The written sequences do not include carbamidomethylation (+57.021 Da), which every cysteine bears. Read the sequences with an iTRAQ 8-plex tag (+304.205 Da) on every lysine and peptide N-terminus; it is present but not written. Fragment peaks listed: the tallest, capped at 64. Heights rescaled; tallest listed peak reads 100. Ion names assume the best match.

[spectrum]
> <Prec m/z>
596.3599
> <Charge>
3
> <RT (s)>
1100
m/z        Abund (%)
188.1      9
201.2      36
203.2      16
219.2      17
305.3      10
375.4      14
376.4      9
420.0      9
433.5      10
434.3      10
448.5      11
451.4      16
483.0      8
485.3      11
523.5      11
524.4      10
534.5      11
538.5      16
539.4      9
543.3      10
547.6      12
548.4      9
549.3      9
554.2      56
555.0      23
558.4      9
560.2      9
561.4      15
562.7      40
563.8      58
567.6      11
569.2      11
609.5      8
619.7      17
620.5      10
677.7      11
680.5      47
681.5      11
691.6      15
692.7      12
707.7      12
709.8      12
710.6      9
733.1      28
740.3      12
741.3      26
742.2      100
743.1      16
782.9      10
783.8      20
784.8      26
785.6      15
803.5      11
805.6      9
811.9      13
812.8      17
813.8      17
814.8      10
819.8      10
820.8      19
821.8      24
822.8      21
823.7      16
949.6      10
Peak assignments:
y1 451.4
y2 538.5
y3 609.5
y4 680.5
y7 949.6
y8^2+ 691.6
b2^2+ 420.0
b3^2+ 448.5
b5^2+ 554.2
y4 M+1 681.5
Potential peptides: {"TKGPDAASK": "very strong"}
PTMs: only the fixed ones
Elemental formula: C57[13C]21H135N20[15N]3O23
Calculated mass: 1786.0717 Da
Mass error: -7.7 ppm
Neutral mass: 1786.058 Da
Residues whose order the peaks leave open: P4-D5

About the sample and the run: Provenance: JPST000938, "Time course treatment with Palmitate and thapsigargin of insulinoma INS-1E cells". The sample derives from Rattus rattus. Sample details: material: INS-1E insulinoma cells; strain: INS-1E. The proteins underwent trypsin digestion. MS instrument: LTQ Orbitrap Velos | fragmentation: CID. The fragment scans are low resolution (about ±0.5 m/z).